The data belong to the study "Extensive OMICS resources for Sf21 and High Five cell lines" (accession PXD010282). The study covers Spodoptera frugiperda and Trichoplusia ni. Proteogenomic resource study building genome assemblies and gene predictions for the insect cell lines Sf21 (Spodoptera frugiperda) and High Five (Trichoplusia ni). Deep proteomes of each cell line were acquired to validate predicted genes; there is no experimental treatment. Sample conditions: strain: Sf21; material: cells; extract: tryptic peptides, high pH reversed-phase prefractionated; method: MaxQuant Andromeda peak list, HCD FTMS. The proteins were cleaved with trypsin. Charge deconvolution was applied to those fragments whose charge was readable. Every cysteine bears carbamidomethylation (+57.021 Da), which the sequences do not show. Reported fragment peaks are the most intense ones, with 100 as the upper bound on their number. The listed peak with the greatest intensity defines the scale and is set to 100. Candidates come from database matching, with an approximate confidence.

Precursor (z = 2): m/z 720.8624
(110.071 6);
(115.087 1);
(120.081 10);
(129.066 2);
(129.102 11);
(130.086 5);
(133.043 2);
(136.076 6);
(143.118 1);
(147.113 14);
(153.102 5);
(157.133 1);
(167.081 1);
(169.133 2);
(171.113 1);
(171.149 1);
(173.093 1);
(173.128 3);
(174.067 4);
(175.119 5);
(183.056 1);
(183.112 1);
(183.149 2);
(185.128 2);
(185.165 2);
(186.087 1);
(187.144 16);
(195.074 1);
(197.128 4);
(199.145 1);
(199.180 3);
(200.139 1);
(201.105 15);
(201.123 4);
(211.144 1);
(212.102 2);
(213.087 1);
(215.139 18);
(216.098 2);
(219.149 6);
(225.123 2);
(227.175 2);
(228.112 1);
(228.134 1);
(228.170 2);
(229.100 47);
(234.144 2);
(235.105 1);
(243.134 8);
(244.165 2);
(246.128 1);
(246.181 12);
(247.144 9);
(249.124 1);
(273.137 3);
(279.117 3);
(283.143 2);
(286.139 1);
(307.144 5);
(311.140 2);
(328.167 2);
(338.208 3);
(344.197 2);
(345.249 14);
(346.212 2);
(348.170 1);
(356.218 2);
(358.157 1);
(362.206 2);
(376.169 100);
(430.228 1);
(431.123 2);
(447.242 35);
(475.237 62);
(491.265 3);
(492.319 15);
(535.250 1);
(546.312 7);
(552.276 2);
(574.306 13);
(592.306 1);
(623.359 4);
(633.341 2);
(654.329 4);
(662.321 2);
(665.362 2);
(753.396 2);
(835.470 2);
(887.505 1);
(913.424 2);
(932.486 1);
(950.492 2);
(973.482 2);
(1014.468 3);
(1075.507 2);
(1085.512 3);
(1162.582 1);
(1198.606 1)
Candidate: EILATCVYLACK
Certainty: fairly high
Formula: C63H105N15O19S2 | Calculated monoisotopic mass: 1439.7153 Da | Backbone bonds with an ion: 9 of 11 | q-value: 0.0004 | Measured neutral mass: 1439.710 Da
Fragment matches: 215.139 is a2+, 147.113 is y1+, 129.102 is y1-H2O+, 243.134 is b2+, 136.076 is immonium Y, 307.144 is y2+, 130.086 is y1-NH3+, 654.329 is y5+, 491.265 is y4+, 338.208 is b3-H2O+, 1085.512 is y9+, 1014.468 is y8+, 133.043 is immonium C(cam), 225.123 is b2-H2O+, 356.218 is b3+, 913.424 is y7+, 753.396 is y6+, 1198.606 is y10+